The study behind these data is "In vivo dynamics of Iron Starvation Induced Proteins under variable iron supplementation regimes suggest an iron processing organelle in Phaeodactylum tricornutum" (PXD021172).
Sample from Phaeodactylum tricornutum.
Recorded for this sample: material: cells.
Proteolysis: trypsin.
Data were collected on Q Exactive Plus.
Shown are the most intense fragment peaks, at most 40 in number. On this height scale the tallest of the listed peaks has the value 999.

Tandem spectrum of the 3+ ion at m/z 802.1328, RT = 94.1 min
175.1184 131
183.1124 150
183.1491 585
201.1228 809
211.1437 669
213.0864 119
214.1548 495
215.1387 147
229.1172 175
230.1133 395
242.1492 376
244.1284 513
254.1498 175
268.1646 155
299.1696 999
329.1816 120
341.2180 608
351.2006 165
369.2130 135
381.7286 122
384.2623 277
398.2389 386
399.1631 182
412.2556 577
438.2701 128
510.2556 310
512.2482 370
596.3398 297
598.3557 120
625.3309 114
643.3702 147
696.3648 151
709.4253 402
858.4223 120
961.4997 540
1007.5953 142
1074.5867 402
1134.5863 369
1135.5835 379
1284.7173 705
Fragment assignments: y3 (341.22), y4 (398.24), y9 (961.50), y10 (1074.59), y12 (1284.72), b2 (242.15), b3 (299.17), b4 (412.26), b10 (1007.60), y6-NH3++ (329.18), a2 (214.15), a4 (384.26), LP-CO internal (183.15), LP internal (211.14), IT internal (215.14), GLP internal (268.16), PGIT internal (369.21), LNLP internal (438.27), PGITLN internal (596.34)
Suggested sequence: [+57.0215]-LAGLPGITLNLPIIGETYLGPPK
P(correct): 35%
Close rivals: none